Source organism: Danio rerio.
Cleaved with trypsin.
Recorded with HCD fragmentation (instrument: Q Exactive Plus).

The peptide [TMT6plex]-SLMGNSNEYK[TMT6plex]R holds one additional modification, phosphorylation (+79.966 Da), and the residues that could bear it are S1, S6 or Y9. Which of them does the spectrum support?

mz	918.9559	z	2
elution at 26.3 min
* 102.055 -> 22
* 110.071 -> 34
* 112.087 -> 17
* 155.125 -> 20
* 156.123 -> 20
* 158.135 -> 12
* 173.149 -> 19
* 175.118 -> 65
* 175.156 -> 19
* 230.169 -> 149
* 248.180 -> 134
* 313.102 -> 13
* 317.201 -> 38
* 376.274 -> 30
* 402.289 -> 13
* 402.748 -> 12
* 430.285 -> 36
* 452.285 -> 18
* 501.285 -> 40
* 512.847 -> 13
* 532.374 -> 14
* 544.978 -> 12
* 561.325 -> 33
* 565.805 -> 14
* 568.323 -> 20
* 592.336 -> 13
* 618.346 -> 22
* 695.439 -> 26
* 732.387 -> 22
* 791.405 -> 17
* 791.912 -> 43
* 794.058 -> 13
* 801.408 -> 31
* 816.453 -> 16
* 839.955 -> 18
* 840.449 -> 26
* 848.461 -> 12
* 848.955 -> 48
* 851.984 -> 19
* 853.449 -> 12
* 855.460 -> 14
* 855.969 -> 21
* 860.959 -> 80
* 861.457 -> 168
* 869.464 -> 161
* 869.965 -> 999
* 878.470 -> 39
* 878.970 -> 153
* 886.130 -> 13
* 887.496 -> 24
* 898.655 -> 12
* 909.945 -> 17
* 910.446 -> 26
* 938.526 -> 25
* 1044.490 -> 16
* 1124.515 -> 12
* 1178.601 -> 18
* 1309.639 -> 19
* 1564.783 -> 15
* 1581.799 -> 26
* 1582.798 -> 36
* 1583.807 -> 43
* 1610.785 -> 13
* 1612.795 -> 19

Take y3 at 695.439 and y5 at 938.526: this evidence fits S6 and not Y9. A fit to b1 at 317.201, b2 at 430.285 and b3 at 561.325 is obtained with S6 and not with S1. The position is S6, as in [TMT6plex]-SLMGNS[Phospho]NEYK[TMT6plex]R.

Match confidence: high, 99%
Ion assignments: 869.965 (precursor-H3PO4^2), 230.169 (tag ion), 175.118 (y1), 317.201 (b1), 430.285 (b2), 561.325 (b3), 801.408 (b6-H3PO4), 695.439 (y3), 910.446 (precursor-NH3^2), 938.526 (y5), 102.055 (imm E), 732.387 (b5), 618.346 (b4), 1309.639 (y9-H3PO4), 1178.601 (y8-H3PO4), 112.087 (imm R-NH3), 909.945 (precursor-H2O^2), 1044.490 (b8-H3PO4), 532.374 (y2), 402.289 (a2)